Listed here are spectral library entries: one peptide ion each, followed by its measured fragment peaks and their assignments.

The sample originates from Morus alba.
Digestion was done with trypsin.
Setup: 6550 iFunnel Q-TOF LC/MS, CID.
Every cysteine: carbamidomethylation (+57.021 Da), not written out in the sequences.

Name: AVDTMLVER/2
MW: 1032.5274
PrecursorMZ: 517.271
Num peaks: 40
86.097 12 imm L/I
107.046 10
115.083 9
130.087 8
143.116 100 a2
171.113 50 b2
217.089 8
233.101 15
266.120 11
286.137 12 b3
304.163 12 y2
305.950 9
317.110 10
326.182 8
343.701 7
386.628 7
387.187 20 b4
403.228 9 y3
429.223 9
439.180 6
445.875 8
446.762 10
472.849 13
495.223 11
500.223 8 b5-H2O
508.263 15 precursor-H2O^2+
511.264 18
533.215 6
556.279 10
589.292 15
608.335 11
647.352 19 y5
712.358 8 b7-H2O
748.402 20 y6
819.412 7
845.423 6 y7-H2O
846.716 7
863.425 83 y7
864.445 14
933.387 7
Match confidence: 99%

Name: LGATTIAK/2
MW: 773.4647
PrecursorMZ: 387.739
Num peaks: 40
84.080 14 imm K-NH3
86.096 100 imm L/I
88.039 15
98.021 6
129.103 5 y1-H2O
144.119 7
171.112 21 b2
184.070 5
186.123 8
204.135 52
205.133 5
213.053 6
214.046 6
230.076 23
242.148 10 b3
249.159 7
256.115 5
317.218 13
329.088 6
344.114 13
344.157 5
360.689 7
365.727 6
369.691 8
378.720 6
379.237 6
430.213 9
430.300 10
431.280 6
432.277 8 y4
457.196 9
498.306 7
508.244 5
517.321 5
525.262 7
527.312 7
544.346 14
604.362 19 y6
661.385 50 y7
669.353 8
Match confidence: 90%